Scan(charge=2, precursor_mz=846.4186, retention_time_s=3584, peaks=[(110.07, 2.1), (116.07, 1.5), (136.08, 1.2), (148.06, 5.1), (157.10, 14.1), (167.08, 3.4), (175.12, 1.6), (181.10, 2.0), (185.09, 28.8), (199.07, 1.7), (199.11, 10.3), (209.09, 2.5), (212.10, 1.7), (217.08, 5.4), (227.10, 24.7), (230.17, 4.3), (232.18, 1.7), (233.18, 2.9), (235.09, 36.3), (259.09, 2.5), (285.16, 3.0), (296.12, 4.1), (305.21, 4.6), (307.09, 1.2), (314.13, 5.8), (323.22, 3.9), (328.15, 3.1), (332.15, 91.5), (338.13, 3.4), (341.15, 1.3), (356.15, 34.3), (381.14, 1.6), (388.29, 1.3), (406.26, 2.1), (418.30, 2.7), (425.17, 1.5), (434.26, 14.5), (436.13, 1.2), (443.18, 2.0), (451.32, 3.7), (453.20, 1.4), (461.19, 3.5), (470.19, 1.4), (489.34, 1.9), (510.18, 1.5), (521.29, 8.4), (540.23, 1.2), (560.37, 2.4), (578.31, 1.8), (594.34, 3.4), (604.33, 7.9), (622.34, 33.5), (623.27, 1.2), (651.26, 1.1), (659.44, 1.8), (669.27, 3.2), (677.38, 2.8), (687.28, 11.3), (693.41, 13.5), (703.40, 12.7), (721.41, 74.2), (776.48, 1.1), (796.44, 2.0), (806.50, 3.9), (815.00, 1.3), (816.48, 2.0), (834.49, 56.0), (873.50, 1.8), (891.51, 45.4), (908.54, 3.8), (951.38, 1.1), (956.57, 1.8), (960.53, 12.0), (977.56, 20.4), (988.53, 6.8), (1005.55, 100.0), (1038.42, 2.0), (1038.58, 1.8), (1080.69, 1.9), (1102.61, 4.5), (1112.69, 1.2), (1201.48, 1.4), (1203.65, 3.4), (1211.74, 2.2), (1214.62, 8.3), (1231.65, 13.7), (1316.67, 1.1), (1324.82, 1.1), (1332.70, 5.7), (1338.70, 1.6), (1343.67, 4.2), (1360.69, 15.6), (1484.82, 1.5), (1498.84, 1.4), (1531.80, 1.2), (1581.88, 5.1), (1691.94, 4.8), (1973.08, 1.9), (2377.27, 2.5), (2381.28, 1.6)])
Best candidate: (+304.21)-ESTVLGNPEEPSE
How sure: confident
Other contenders: nothing close
Elemental formula: C65[13C]7H115N15[15N]2O29; Calculated monoisotopic mass: 1690.8222 Da; Precursor error: +0.3 ppm; Intensity explained: 87%; Backbone bonds with an ion: 12 of 12; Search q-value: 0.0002; Observed mass: 1690.823 Da
Peak assignments: 148.06 = y1+ +E | 235.09 = y2+ +S | 332.15 = y3+ +P | 461.19 = y4+ +E | 687.28 = y6+ +PE | 434.26 = b1+ +(+304.21)-E | 521.29 = b2+ +S | 622.34 = b3+ +T | 721.41 = b4+ +V | 834.49 = b5+ +L | 891.51 = b6+ +G | 1005.55 = b7+ +N | 1102.61 = b8+ +P | 1231.65 = b9+ +E | 1360.69 = b10+ +E | 217.08 = y2-H2O+ | 314.13 = y3-H2O+ | 443.18 = y4-H2O+ | 669.27 = y6-H2O+ | 604.33 = b3-H2O+ | 703.40 = b4-H2O+ | 816.48 = b5-H2O+ | 873.50 = b6-H2O+ | 988.53 = b7-NH3+ | 1214.62 = b9-NH3+ | 1343.67 = b10-NH3+ | 406.26 = a1+ | 594.34 = a3+ | 693.41 = a4+ | 806.50 = a5+ | 977.56 = a7+ | 1203.65 = a9+ | 1332.70 = a10+ | 157.10 = PS-CO internal | 167.08 = PS-H2O internal | 185.09 = PS internal | 199.11 = PE-CO internal | 209.09 = PE-H2O internal | 212.10 = NP internal | 227.10 = PE internal | 259.09 = EE internal | 285.16 = LGN internal | 338.13 = PEE-H2O internal | 341.15 = NPE internal | 356.15 = PEE internal | 453.20 = PEEP internal | 470.19 = NPEE internal | 540.23 = PEEPS internal | 305.21 = intact tag

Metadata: Derived from Rattus norvegicus. Conditions of this sample: material: hippocampus; time: aged (70 weeks old at start); tmt mix: ethanol gavage and water gavage rats; fraction: 4. Proteins were digested with trypsin. Instrument used: Q Exactive HF.